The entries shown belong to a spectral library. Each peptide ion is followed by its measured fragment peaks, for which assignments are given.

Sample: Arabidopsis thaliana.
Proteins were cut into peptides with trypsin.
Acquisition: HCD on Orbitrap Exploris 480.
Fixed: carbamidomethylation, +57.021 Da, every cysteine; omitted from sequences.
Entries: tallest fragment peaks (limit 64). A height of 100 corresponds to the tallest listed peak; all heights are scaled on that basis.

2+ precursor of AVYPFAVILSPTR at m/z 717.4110
120.08; 74.4% <immonium F>
129.10; 28.9%
130.06; 7.6%
136.07; 100.0% <immonium Y>
143.12; 17.0% <a2>
159.09; 16.3%
167.09; 8.6%
171.11; 17.5% <b2>
175.12; 14.1% <y1>
193.09; 26.2%
195.08; 12.7%
199.11; 7.1% <int. PT>
201.12; 5.9% <int. LS>
217.13; 21.1% <int. PF-CO>
221.09; 10.3%
221.12; 18.7%
222.09; 9.4%
227.10; 14.9%
233.13; 10.7% <int. YP-CO>
239.11; 32.8%
240.13; 6.0%
245.12; 20.3% <int. PF>
249.12; 10.7%
260.13; 6.0%
261.12; 10.4% <int. YP>
288.13; 9.8%
316.16; 25.5% <b3-H2O>
323.20; 7.0%
326.17; 12.0%
332.15; 7.7%
334.17; 6.4% <b3>
353.15; 10.4%
387.24; 8.6%
415.23; 22.0% <int. PFAV>
460.25; 19.1% <y4>
550.82; 8.0% <y10^2+>
556.20; 9.8%
558.34; 7.4%
566.36; 12.5%
573.33; 28.7% <y5>
574.34; 7.3%
672.19; 7.4%
686.41; 48.3% <y6>
690.19; 14.2%
707.94; 13.8%
713.43; 6.8%
752.32; 6.8%
770.39; 6.4%
778.40; 9.9%
778.89; 23.3%
785.48; 30.4% <y7>
786.32; 9.0%
843.41; 8.4%
856.51; 41.4% <y8>
899.96; 11.0%
942.41; 13.7%
956.48; 7.1%
956.97; 19.4%
973.57; 5.9%
978.40; 8.0%
1003.59; 25.6% <y9>
1004.57; 17.5%
1100.63; 72.0% <y10>
1263.70; 10.2% <y11>
Confidence: 99%

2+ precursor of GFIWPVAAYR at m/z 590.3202
120.08; 12.1% <immonium F>
121.30; 1.1%
129.10; 3.4%
130.06; 1.5%
132.08; 1.6%
136.07; 4.9% <immonium Y>
141.10; 3.8%
159.09; 31.7% <immonium W>
159.11; 1.7%
169.13; 4.9% <int. PV-CO>
170.06; 6.1%
175.12; 7.5% <y1>
177.10; 15.4% <a2>
187.08; 1.6% <b2-H2O>
196.14; 2.6%
197.13; 5.5% <int. PV>
199.18; 1.3%
205.09; 16.8% <b2>
214.15; 3.3%
227.17; 16.3%
242.14; 1.6%
251.06; 44.1%
251.10; 2.3%
255.17; 62.7%
268.16; 3.3% <int. PVA>
272.17; 4.6%
273.15; 2.6%
283.14; 1.9%
300.17; 4.8% <b3-H2O>
318.18; 11.7% <b3>
321.15; 1.7% <y2-NH3>
338.18; 2.7% <y2>
338.69; 6.1% <y6^2+>
339.20; 5.3% <int. PVAA>
346.15; 1.5%
392.19; 1.5% <y3-NH3>
409.22; 2.8% <y3>
423.21; 3.6% <y7-NH3^2+>
431.73; 1.9% <y7^2+>
480.25; 7.8% <y4>
504.25; 6.3% <b4>
564.30; 1.7%
579.32; 8.0% <y5>
638.78; 1.3%
659.34; 4.1% <y6-NH3>
670.28; 1.2%
676.37; 100.0% <y6>
693.35; 3.9%
778.29; 1.3%
792.41; 1.8%
845.42; 1.9% <y7-NH3>
862.44; 29.5% <y7>
939.48; 6.2%
975.53; 5.1% <y8>
Confidence: 99%

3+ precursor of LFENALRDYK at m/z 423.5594
120.08; 100.0% <immonium F>
124.09; 16.2%
128.11; 27.9%
129.10; 37.6% <y1-H2O>
130.08; 17.3% <y1-NH3>
136.07; 11.7% <immonium Y>
139.07; 7.5%
147.11; 40.0% <y1>
156.10; 13.3%
204.17; 8.8%
226.08; 9.3%
233.16; 21.0% <a2>
249.12; 34.5%
253.40; 6.9%
267.11; 8.0%
310.17; 44.4% <y2>
381.28; 26.9%
385.18; 23.8%
393.70; 12.7%
504.75; 13.0% <y8^2+>
570.28; 9.3%
578.28; 13.7% <y9^2+>
614.27; 33.5%
681.32; 12.1%
694.38; 13.7% <y5>
699.33; 27.9%
765.41; 9.5% <y6>
769.36; 14.3%
846.40; 20.1%
847.39; 10.6%
879.46; 32.3% <y7>
Confidence: 99%